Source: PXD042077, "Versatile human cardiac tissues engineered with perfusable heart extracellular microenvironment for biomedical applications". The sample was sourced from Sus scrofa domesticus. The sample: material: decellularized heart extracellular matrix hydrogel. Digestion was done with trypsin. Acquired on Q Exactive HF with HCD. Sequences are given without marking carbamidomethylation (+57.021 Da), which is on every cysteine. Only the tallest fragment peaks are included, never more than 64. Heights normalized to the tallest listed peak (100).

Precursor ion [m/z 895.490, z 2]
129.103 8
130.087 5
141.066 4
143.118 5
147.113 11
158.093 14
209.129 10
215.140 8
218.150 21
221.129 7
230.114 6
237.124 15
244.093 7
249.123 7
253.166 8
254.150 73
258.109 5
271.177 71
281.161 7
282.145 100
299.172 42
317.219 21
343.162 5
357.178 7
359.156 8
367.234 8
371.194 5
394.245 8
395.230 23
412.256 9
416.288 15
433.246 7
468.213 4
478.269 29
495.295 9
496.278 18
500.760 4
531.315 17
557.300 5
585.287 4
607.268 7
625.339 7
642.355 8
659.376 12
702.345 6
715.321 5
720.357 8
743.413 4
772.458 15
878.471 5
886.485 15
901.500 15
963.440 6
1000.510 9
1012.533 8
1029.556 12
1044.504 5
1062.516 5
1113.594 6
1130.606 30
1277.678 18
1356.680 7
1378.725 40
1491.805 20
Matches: no confident match
Precursor neutral mass: 1788.965 Da